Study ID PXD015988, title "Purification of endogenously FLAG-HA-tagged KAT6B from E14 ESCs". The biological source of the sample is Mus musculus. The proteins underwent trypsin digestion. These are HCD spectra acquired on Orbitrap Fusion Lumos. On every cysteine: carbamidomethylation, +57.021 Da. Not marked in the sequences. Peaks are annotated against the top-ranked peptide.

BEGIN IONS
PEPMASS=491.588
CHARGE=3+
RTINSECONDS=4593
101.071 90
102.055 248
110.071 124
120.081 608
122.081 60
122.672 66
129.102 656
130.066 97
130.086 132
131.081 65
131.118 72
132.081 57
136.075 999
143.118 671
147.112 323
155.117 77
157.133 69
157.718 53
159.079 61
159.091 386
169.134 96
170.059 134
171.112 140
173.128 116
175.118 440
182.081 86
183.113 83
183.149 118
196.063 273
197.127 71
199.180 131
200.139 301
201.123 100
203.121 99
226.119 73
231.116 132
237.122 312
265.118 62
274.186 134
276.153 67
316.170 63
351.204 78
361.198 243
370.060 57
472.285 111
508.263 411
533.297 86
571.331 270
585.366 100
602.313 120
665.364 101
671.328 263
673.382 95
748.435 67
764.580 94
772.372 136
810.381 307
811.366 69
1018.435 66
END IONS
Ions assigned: 102.055 is imm. E; 120.081 is imm. F; 136.075 is imm. Y; 159.091 is imm. W; 175.118 is y1; 361.198 is y2; 508.263 is y3; 602.313 is b6; 671.328 is y4; 772.372 is y5
Candidate sequences:
  KIESSGVTYFWR	0.99
Formula: C69H101N17O19
Share of listed intensity explained: 36%
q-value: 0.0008
Protein: General transcription factor 3C polypeptide 4 (Gtf3c4, Q8BMQ2)
Taxon: Mus musculus